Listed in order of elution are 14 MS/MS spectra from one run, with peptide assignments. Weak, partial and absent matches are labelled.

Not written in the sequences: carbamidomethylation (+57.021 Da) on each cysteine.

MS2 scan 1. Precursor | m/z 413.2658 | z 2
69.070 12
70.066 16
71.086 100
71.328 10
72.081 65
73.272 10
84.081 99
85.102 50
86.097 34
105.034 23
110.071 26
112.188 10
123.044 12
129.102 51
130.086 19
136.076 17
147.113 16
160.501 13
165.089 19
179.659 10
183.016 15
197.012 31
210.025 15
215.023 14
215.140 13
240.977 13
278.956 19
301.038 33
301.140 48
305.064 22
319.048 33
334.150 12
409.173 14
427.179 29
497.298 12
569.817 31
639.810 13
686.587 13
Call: not identified

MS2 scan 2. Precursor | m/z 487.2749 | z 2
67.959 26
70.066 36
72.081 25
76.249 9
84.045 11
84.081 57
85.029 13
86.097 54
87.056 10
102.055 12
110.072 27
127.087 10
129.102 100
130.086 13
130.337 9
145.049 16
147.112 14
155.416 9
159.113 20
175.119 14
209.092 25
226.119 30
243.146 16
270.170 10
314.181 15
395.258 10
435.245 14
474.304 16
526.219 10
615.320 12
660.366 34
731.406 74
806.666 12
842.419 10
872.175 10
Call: NKAADLVSR
How sure: favoured
Peak identities: [(72.081, "V immonium"), (84.081, "K-NH3 immonium"), (86.097, "L/I immonium"), (87.056, "a_1"), (175.119, "y_1"), (226.119, "b_2-NH3"), (243.146, "b_2"), (314.181, "b_3"), (474.304, "y_4"), (660.366, "y_6"), (731.406, "y_7")]

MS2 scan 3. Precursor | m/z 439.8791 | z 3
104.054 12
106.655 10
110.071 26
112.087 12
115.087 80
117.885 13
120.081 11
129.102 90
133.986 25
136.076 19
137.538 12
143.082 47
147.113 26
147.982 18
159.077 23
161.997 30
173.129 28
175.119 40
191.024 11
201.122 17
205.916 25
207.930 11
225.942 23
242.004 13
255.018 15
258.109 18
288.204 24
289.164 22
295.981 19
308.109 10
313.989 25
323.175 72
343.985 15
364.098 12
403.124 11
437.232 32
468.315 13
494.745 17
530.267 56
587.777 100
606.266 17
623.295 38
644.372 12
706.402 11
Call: no confident match

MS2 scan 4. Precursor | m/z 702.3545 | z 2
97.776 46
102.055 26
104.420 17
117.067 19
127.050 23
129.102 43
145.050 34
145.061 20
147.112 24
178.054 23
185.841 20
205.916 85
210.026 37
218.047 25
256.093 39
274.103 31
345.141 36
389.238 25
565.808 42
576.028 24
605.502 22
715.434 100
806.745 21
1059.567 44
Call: DSAASADAVVEAGLK
How sure: probable
Elemental formula: C58H98N16O24
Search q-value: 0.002
Peak identities: [(102.055, "E immonium"), (129.102, "y_1-H2O"), (147.112, "y_1"), (256.093, "b_3-H2O"), (274.103, "b_3"), (345.141, "b_4"), (565.808, "y_12(2+)"), (715.434, "y_7"), (1059.567, "y_11")]

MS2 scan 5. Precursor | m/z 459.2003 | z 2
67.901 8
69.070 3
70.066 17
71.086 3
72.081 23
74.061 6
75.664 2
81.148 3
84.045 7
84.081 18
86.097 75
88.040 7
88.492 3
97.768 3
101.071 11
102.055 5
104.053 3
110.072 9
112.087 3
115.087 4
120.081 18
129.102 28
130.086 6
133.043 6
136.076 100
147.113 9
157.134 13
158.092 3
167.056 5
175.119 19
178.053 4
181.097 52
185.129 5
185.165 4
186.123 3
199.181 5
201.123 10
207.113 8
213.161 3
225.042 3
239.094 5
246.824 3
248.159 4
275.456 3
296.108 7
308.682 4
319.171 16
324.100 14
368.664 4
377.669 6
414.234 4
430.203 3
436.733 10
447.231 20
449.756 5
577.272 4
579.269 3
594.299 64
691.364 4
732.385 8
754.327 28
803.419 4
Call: unknown

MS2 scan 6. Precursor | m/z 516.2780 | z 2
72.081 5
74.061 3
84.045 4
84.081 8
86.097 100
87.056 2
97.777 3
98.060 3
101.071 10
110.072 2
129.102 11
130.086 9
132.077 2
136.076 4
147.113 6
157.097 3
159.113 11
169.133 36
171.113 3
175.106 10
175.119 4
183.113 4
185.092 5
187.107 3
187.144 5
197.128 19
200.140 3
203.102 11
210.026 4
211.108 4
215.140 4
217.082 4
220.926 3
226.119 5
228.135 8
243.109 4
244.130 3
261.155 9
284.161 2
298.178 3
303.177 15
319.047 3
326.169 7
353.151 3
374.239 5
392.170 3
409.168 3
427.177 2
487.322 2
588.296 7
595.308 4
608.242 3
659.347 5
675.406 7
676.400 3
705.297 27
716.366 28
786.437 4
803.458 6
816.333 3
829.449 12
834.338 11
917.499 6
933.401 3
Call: TTIGAGLDQR
How sure: favoured
Peak identities: [(74.061, "a_1"), (84.045, "Q-NH3 immonium"), (86.097, "L/I immonium"), (101.071, "Q immonium"), (175.106, "a_2"), (175.119, "y_1"), (185.092, "b_2-H2O"), (203.102, "b_2"), (298.178, "b_3-H2O"), (303.177, "y_2"), (659.347, "y_6"), (716.366, "y_7"), (829.449, "y_8")]
Probably mixed in: INQSTLLNK, charge 2, m/z 515.80; its peaks: y_1 147.113, b_2 228.135, y_2 261.155, y_3 374.239, y_4 487.322, y_6 675.406, y_7 803.458, y_8 917.499

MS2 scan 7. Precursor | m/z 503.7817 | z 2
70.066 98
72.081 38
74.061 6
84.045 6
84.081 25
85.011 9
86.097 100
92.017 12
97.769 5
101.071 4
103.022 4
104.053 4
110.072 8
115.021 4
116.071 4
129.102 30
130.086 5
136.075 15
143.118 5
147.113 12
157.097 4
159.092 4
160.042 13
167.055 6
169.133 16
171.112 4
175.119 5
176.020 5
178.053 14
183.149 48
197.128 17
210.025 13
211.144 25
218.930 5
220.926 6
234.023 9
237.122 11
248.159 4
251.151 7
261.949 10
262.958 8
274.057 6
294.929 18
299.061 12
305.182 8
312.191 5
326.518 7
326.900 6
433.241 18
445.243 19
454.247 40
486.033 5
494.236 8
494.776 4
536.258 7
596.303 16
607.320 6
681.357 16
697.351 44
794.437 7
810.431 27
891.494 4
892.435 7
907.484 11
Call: unknown

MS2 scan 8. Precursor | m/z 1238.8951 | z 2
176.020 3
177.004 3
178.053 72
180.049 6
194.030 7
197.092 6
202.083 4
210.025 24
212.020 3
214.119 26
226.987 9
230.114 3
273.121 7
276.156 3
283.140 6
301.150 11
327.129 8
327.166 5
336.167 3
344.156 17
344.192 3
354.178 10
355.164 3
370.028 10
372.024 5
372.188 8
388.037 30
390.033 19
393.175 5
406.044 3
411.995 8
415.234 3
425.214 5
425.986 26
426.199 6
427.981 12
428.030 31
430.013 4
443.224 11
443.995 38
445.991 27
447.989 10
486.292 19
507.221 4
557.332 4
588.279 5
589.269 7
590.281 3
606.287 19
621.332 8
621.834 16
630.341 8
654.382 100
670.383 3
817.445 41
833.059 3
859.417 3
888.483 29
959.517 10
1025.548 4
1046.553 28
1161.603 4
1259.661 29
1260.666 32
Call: unknown

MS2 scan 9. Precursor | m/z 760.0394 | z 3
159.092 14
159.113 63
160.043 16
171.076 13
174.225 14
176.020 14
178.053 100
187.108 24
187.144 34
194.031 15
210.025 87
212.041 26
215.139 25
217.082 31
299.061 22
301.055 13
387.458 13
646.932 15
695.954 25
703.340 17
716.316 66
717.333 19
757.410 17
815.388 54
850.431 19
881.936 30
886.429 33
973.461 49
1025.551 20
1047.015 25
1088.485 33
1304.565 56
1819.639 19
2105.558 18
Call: unknown

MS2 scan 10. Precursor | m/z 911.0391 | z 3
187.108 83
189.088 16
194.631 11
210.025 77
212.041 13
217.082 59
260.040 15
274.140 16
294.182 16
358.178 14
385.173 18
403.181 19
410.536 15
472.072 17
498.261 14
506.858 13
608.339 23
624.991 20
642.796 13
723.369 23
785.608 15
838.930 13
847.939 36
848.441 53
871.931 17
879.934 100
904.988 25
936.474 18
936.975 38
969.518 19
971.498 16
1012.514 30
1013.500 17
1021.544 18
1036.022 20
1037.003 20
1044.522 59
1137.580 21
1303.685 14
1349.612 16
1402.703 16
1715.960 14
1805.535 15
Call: unknown

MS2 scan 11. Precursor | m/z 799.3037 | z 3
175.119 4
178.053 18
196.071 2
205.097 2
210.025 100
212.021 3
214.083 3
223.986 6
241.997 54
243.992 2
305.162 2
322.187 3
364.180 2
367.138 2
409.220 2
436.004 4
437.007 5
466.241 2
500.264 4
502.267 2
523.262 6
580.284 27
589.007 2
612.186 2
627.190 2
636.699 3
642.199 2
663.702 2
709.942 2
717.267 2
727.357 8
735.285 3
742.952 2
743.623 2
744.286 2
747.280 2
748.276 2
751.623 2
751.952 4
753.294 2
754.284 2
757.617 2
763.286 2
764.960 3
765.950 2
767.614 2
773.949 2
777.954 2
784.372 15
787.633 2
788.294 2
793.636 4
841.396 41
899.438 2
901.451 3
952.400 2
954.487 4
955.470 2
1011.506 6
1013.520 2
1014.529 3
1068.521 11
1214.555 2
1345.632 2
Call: none found

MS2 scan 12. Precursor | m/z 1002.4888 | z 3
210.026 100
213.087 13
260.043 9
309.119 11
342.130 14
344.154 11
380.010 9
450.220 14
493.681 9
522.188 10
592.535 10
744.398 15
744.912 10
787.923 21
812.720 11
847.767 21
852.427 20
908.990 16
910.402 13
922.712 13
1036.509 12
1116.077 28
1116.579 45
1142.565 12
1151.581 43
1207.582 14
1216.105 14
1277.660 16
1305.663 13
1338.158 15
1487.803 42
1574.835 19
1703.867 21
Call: none found
Part of the spectrum fits: ETESQQAGEDLLESPLLQEEKSIDSTK, charge 3, m/z 1002.16; its peaks: y_4 450.220, y_9 1036.509, y_11 1277.660, y_13 1487.803, y_14 1574.835, y_15 1703.867

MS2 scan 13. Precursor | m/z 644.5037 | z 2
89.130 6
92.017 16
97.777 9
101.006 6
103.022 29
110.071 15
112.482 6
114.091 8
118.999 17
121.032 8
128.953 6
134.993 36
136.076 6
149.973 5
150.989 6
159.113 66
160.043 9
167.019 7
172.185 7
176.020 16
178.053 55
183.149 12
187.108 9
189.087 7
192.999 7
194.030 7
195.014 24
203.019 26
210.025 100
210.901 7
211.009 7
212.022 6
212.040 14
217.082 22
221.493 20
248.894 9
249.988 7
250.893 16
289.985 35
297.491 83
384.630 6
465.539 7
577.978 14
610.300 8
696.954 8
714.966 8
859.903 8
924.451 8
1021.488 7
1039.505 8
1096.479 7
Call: no peptide assigned

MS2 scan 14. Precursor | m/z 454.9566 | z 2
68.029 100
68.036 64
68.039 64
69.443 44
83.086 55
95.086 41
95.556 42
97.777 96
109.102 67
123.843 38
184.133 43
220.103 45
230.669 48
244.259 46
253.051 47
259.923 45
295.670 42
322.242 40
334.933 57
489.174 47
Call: unknown

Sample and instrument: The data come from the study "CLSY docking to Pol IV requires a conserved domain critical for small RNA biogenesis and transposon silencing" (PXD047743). Taxonomy: Arabidopsis thaliana. Experimental condition: material: flowers, immunoprecipitated. The protease used was trypsin. Acquired on Q Exactive.